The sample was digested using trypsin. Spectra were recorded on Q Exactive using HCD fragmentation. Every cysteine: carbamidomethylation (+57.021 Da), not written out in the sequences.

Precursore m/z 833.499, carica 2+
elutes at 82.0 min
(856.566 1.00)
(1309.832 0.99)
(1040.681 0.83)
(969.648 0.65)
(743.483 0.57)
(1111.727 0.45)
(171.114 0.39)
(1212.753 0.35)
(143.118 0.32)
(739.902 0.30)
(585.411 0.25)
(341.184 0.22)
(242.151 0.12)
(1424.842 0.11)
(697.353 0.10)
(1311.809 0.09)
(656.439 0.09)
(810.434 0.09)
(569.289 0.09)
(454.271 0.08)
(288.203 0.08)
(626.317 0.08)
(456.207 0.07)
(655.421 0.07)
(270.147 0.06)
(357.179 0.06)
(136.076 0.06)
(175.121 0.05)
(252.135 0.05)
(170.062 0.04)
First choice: GIADPTAAILSAALLLR
Confidence in the match: 99%
Other contenders: none in contention
Modifications: none; Formula: C75H132N20O22; Cleavages seen: 13 of 16; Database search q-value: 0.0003; Observed mass: 1664.983 Da; Order not fixed by the main ion series: G1-I2, A13-L15
Labelled peaks: 175.121 -> y1; 288.203 -> y2; 585.411 -> y5; 656.439 -> y6; 743.483 -> y7; 856.566 -> y8; 969.648 -> y9; 1040.681 -> y10; 1111.727 -> y11; 1212.753 -> y12; 1309.832 -> y13; 655.421 -> y13^2; 1424.842 -> y14; 171.114 -> b2; 242.151 -> b3; 357.179 -> b4; 626.317 -> b7; 697.353 -> b8; 810.434 -> b9; 143.118 -> a2; 252.135 -> internal PTA-H2O; 270.147 -> internal PTA; 341.184 -> internal PTAA; 454.271 -> internal PTAAI